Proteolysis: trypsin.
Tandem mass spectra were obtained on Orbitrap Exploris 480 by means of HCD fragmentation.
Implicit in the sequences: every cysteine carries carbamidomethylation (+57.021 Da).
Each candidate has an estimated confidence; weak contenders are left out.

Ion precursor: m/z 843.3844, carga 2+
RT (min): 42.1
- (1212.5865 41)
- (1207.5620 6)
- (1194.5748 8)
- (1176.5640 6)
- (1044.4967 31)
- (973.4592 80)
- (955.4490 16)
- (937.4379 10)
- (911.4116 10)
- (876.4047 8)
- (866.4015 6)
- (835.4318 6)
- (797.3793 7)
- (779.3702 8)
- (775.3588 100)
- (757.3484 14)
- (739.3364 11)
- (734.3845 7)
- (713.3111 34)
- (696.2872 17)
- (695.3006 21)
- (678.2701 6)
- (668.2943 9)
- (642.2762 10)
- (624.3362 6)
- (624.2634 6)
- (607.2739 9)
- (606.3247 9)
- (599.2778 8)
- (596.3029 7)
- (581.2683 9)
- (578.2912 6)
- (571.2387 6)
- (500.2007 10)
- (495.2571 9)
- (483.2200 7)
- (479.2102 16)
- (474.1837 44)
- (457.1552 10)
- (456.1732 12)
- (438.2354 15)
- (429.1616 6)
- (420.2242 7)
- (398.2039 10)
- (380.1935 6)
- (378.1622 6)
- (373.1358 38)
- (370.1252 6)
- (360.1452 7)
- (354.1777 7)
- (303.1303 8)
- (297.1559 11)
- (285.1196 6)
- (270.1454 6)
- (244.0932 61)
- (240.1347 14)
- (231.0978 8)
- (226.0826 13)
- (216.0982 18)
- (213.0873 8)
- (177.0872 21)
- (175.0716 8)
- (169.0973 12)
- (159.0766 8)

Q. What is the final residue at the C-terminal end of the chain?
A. Alanine, symbol A.

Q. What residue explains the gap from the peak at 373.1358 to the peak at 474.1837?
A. For a gap of 101.0479, the match is threonine (T), with residue mass 101.0477.

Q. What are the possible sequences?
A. NEETPAAPTPAGATGGSSA
ID confidence: 0.99

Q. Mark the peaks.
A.
y2	177.0872
y5	378.1622
y6	479.2102
y8	607.2739
y10	775.3588
y11	876.4047
y12	973.4592
y13	1044.4967
y15	1212.5865
b2	244.0932
b3	373.1358
b4	474.1837
b5	571.2387
b6	642.2762
b7	713.3111
b9	911.4116
b13	1207.5620
y2-H2O	159.0766
y4-H2O	303.1303
y10-H2O	757.3484
y12-H2O	955.4490
y15-H2O	1194.5748
b2-H2O	226.0826
b4-H2O	456.1732
b4-NH3	457.1552
b6-H2O	624.2634
b7-H2O	695.3006
b7-NH3	696.2872
a2	216.0982
PA internal	169.0973
SS internal	175.0716
ET-H2O internal	213.0873
ET internal	231.0978
PAA internal	240.1347
TPA internal	270.1454
PAGA internal	297.1559
PAGAT internal	398.2039
PAAPT internal	438.2354
PTPAGA internal	495.2571

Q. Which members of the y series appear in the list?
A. y2, y5, y6, y8, y10, y11, y12, y13 and y15.

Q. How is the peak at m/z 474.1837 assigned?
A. m/z 474.1837 is b4: the first 4 residues (NEET), charge 1+.

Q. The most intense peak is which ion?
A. The peak at m/z 775.3588 is the ion y10, which here means the last 10 residues (PAGATGGSSA), charge 1+.

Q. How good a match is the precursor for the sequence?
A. The m/z should be 843.3843 in theory, so the error is +0.1 ppm.